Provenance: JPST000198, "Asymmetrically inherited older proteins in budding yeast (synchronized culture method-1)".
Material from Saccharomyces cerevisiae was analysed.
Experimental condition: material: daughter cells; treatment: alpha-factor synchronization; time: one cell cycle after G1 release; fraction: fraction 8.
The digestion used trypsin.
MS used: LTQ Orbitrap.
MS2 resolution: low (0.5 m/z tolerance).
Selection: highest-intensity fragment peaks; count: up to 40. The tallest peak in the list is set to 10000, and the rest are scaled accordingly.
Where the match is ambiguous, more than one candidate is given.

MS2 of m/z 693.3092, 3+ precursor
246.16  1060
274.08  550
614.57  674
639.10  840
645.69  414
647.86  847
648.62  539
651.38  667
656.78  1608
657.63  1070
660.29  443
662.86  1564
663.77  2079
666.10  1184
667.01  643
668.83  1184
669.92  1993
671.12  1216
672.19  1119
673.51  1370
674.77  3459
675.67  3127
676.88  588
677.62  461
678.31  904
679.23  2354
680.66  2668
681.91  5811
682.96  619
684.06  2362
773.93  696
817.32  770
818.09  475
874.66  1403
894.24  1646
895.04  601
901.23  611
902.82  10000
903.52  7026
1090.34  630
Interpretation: C[+57.0215]IGNSSILHGDDNNGC[+57.0215]NPK[+6.0201] 0.90
Calculated monoisotopic mass: 2076.9049 Da | Precursor mass error: +0.4 ppm | Explained intensity: 24% | Bond coverage: 3 of 18 | Protein: tRNA:m(4)X modification enzyme TRM13 (TRM13, Q12383) | Residues: 320-338 | Protein's organism: Saccharomyces cerevisiae | Observed mass: 2076.906 Da | Stretches of unproven order: C1-I2, N4-S5, S6-K19
Peak identities:
ion	m/z
y14 2+	773.93
y16 2+	874.66
y17 2+	902.82
b2	274.08
y6-NH3	678.31
a2	246.16
y17-H2O 2+ or y17-NH3 2+	894.24